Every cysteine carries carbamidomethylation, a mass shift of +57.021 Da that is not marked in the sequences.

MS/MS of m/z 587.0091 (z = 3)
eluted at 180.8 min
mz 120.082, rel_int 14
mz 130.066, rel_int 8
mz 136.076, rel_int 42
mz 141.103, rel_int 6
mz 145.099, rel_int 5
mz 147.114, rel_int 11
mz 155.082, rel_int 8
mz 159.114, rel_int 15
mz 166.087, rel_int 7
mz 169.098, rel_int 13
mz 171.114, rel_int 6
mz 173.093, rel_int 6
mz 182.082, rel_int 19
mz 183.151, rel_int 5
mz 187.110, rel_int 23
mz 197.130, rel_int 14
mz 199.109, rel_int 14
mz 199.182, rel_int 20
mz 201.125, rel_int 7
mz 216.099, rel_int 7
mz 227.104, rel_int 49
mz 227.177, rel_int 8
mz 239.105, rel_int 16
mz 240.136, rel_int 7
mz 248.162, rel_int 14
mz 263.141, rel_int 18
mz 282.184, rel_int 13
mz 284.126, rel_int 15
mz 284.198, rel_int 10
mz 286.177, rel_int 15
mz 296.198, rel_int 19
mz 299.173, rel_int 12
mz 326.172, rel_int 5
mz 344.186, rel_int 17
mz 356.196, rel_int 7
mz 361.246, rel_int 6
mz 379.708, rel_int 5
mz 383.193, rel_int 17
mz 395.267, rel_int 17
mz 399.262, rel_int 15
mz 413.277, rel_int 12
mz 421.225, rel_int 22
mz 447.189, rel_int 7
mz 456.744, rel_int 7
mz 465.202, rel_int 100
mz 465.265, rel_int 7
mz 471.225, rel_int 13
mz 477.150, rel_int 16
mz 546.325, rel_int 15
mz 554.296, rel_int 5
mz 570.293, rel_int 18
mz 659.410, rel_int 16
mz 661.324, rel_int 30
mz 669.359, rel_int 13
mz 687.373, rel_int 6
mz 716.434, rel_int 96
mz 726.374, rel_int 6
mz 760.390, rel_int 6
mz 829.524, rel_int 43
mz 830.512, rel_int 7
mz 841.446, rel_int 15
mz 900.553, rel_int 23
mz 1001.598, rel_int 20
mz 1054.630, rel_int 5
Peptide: VSATTGAVATALGLNALTK
Conf.: 0.99
Other candidates: n/a
Modified residues: none
Precursor error: +9.5 ppm
Intensity explained: 39%
From protein: Sideroflexin-1 (SFXN1, Q9H9B4)
Protein positions: 152-170
Organism: Homo sapiens
Precursor neutral mass: 1758.005 Da
What each peak is: 147.114 = y1 | 159.114 = a2 | 169.098 = b2-H2O | 187.110 = b2 | 240.136 = b3-H2O | 248.162 = y2 | 284.198 = int. LGL | 286.177 = int. TAL | 299.173 = int. LNA | 356.196 = int. GLNA | 361.246 = y3 | 546.325 = y5 | 570.293 = b7-H2O | 659.410 = y6 | 669.359 = b8-H2O | 687.373 = b8 | 716.434 = y7 | 829.524 = y8 | 841.446 = b10-H2O | 900.553 = y9 | 1001.598 = y10 | 1054.630 = y11-H2O

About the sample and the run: The sample was prepared from Homo sapiens. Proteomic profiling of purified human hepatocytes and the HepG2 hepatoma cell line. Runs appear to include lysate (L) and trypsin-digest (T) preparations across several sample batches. Recorded for this sample: method: Q Exactive, LC-MS/MS. The technique used to fragment the peptides was HCD.